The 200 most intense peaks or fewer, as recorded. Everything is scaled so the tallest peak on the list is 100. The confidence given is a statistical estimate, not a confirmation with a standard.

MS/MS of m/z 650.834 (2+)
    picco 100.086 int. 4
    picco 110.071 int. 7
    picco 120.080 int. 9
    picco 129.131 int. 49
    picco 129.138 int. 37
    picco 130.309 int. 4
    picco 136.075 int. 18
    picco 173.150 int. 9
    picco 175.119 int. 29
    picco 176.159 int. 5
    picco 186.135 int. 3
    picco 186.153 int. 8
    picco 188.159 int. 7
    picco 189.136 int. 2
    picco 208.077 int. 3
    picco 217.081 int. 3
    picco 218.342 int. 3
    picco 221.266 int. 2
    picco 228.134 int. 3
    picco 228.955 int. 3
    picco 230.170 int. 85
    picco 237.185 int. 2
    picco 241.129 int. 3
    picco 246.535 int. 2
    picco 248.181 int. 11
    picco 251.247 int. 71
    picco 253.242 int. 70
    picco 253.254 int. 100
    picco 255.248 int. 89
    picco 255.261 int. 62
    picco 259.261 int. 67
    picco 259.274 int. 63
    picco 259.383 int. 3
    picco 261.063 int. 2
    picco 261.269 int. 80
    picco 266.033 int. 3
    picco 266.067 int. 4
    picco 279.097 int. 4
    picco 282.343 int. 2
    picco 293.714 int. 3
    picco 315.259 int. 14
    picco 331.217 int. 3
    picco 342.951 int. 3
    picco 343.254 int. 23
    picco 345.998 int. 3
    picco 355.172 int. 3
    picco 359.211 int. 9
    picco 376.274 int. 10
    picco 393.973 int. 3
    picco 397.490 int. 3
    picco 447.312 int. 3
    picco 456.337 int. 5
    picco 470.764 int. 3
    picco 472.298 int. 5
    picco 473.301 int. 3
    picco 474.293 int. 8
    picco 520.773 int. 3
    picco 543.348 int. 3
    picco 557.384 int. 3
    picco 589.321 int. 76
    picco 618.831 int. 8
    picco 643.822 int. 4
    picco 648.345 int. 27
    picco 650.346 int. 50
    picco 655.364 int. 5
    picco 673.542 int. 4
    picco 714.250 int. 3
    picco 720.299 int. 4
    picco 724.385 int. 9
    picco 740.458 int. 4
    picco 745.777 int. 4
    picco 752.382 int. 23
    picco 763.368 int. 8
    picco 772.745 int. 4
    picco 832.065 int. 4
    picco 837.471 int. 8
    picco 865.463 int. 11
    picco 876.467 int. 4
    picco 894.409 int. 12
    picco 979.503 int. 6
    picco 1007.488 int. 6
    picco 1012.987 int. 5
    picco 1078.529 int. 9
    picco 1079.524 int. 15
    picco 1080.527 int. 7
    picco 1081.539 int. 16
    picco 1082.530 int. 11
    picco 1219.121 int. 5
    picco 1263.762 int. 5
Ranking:
- (+229.16)-LMDYLNM(+15.99)R - 99%
Intensity explained: 32%
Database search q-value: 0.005
Taxon: Mytilus galloprovincialis
Precursor neutral mass: 1299.653 Da
Order taken from the database: none
Fragment ions:
mz,ion
129.131,reporter
129.138,reporter
136.075,immonium Y
175.119,y1
230.170,intact tag
315.259,a1
343.254,b1
474.293,b2
589.321,b3
618.831,p-CH4SO^2+
648.345,y5-CH4SO
724.385,a4
752.382,b4
763.368,y6-CH4SO
837.471,a5
865.463,b5
894.409,y7-CH4SO
979.503,b6

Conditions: Sample organism: Mytilus galloprovincialis. Experimental condition: material: oocytes; multiplexed conditions: seawater control, DMSO 1.5 M, ethylene glycol 1.5 M, each cryoprotectant with flash freezing or monitored slow freezing; fraction: 6. The digestion used trypsin. The mass spectrometer was LTQ Orbitrap Elite.